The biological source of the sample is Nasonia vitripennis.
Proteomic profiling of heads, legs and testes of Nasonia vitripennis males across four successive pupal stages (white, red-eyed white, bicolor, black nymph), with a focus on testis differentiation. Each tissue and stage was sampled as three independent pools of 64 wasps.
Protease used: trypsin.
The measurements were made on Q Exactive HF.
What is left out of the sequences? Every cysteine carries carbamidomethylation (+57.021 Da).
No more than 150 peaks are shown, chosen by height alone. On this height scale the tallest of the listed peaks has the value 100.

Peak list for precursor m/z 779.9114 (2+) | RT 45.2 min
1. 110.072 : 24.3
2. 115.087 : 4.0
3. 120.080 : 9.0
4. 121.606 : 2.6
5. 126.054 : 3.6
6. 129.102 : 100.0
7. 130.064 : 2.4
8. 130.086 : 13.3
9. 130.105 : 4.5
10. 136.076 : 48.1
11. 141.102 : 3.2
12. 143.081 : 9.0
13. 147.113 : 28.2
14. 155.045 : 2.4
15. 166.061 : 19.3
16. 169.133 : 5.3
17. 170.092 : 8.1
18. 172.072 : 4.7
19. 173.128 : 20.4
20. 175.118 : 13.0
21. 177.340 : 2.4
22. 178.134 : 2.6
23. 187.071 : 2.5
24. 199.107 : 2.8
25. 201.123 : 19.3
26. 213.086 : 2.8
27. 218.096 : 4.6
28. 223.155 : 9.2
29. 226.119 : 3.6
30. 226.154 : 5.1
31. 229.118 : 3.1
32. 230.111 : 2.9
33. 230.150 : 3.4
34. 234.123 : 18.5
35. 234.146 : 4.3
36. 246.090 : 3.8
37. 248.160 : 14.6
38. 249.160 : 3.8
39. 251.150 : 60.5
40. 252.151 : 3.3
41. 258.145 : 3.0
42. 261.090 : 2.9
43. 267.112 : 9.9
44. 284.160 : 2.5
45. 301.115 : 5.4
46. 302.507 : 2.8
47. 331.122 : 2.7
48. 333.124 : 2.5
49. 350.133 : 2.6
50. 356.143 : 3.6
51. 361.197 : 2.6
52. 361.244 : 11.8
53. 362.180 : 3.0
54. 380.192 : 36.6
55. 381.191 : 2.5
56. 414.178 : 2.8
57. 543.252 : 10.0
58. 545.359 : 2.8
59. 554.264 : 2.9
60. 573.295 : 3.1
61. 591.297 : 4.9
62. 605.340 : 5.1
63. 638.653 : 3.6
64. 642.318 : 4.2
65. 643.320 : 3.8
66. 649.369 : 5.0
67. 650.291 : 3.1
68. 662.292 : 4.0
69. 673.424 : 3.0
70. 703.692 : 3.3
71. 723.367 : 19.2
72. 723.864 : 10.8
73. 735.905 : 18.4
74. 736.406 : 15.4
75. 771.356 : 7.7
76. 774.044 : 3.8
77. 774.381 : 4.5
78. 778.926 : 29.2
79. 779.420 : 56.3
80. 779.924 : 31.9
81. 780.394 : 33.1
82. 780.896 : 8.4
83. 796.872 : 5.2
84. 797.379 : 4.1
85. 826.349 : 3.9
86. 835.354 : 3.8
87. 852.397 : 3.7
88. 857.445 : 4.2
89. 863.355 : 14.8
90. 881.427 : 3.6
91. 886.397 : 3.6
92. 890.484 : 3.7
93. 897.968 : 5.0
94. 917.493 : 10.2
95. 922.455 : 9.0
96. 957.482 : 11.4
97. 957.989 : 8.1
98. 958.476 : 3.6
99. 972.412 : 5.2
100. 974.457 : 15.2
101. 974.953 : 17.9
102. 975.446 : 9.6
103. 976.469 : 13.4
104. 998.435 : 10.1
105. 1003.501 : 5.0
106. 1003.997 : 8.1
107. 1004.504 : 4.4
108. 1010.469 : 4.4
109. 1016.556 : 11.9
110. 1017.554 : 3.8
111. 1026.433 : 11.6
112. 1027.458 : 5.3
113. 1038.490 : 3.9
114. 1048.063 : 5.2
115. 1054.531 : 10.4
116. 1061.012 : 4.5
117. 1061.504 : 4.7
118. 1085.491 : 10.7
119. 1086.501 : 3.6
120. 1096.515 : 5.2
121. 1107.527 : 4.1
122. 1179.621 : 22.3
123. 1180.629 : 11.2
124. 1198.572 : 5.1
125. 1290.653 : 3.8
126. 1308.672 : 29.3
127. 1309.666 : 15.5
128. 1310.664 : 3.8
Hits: {"LHEYVEDQALLTK": "confident, 99%"}
Calculated monoisotopic mass: 1557.8039 Da | Error: +2.8 ppm | Matched intensity: 46% | Protein: Signal recognition particle subunit SRP68 (100123460, A0A7M7GC05) | Location: 493-505 | Precursor neutral mass: 1557.808 Da | Residues whose order the peaks leave open: none
Peaks accounted for: immonium H at 110.07; y1-H2O at 129.10; y1-NH3 at 130.09; y1-H2O isotope at 130.11; immonium Y at 136.08; y1 at 147.11; int(VE-CO) at 201.12; a2 at 223.16; int(VE) at 229.12; y2-H2O at 230.15; y2 at 248.16; y2 isotope at 249.16; b2 at 251.15; b2 isotope at 252.15; y3 at 361.24; b3-H2O at 362.18; b3 at 380.19; b3 isotope at 381.19; b4 at 543.25; y5 at 545.36; b5 at 642.32; y6 at 673.42; y12++ at 723.37; y12++ isotope at 723.86; b6 at 771.36; b7 at 886.40; y8 at 917.49; y9 at 1016.56; y9 isotope at 1017.55; b9 at 1085.49; b9 isotope at 1086.50; y10 at 1179.62; y10 isotope at 1180.63; b10 at 1198.57; y11-H2O at 1290.65; y11 at 1308.67; y11 isotope at 1309.67; y11 2nd isotope at 1310.66